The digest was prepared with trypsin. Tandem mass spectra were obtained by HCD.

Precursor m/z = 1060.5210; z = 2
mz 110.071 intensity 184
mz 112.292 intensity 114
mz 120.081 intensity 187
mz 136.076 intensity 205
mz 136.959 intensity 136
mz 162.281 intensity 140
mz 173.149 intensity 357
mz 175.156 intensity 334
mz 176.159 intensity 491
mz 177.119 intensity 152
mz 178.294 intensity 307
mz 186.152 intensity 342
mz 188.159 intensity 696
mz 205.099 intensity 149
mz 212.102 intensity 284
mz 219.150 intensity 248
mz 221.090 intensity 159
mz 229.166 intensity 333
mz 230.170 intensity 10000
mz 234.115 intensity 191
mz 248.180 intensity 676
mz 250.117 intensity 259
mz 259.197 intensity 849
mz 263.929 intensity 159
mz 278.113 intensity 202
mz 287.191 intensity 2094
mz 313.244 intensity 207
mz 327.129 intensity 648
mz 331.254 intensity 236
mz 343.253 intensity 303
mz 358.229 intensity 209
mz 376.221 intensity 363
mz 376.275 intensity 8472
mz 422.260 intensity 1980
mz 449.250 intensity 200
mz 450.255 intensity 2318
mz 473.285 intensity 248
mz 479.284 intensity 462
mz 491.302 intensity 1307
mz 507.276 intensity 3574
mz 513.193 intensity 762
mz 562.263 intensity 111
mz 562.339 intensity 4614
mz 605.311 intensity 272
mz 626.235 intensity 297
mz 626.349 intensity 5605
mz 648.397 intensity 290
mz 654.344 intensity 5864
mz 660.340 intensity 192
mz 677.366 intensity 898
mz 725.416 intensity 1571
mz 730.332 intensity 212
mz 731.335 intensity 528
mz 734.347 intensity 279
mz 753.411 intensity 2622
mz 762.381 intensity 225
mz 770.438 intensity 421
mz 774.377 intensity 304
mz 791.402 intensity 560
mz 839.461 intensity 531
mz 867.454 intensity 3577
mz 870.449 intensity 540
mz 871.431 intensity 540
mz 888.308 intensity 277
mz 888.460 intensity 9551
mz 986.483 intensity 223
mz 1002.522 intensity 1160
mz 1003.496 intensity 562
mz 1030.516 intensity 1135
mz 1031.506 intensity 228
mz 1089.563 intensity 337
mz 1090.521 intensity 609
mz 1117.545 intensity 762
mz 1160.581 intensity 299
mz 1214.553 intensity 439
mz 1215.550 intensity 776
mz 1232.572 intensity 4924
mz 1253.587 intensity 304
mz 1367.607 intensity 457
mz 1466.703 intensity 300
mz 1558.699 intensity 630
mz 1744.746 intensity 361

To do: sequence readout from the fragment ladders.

The neutral mass of the precursor (m/z 1060.5210, 2+) is 2119.027 Da.

y series, C-terminal residue first, counted from water plus a proton (19.018):
y1 376.275: +357.257 = K(+229.16)
y2 491.302: +115.027 = D
y3 562.339: +71.037 = A
y4 677.366: +115.027 = D
y5 791.402: +114.036 = N
y6 888.460: +97.058 = P
y7 1003.496: +115.036 = D
y8 1090.521: +87.025 = S
y9 1253.587: +163.066 = Y
y11 1466.703: +213.116 = a gap consistent with G + R, or N + V
Final y -> MH+: 653.33 = a stretch that the mass alone does not identify

The b series goes from the N-terminus, and its starting value is a proton (1.007):
b1 287.191: +286.184 = G with the terminal +229.16
b2 450.255: +163.064 = Y
b3 507.276: +57.021 = G
b4 654.344: +147.068 = F
b5 753.411: +99.067 = V
b6 867.454: +114.043 = N
b7 1030.516: +163.062 = Y
b8 1117.545: +87.029 = S
b9 1232.572: +115.027 = D
b 1558.699: +326.127 = perhaps Y + Y
End of the b ladder to MH+ - H2O: 543.33 = a gap consistent with K(+229.16) + W

Calculated mass 2119.026 Da; matched peptide (tmt)-GYGFVNYSDPNDADK(tmt).

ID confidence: 0.99
Peak identities:
m/z 230.17: cleaved tag
m/z 888.46: y_6
m/z 376.28: y_1
m/z 654.34: b_4
m/z 626.35: a_4
m/z 1232.57: b_9
m/z 562.34: y_3
m/z 867.45: b_6
m/z 507.28: b_3
m/z 753.41: b_5
m/z 450.26: b_2
m/z 287.19: b_1
m/z 422.26: a_2
m/z 725.42: a_5
m/z 491.30: y_2
m/z 1002.52: a_7
m/z 1030.52: b_7
m/z 677.37: y_4
m/z 259.20: a_1
m/z 1215.55: b_9-NH3
m/z 513.19: PNDAD internal
m/z 1117.55: b_8
m/z 327.13: DPN internal
m/z 1558.70: b_12
m/z 1090.52: y_8
m/z 1003.50: y_7
m/z 791.40: y_5
m/z 870.45: y_6-H2O
m/z 871.43: y_6-NH3
m/z 839.46: a_6
m/z 479.28: a_3
m/z 774.38: y_5-NH3
m/z 1253.59: y_9
m/z 1466.70: y_11
m/z 212.10: PN internal
m/z 250.12: NY-CO internal
m/z 136.08: imm(Y)
m/z 278.11: NY internal
m/z 660.34: y_4-NH3
m/z 120.08: imm(F)
m/z 221.09: YG internal
m/z 205.10: GF internal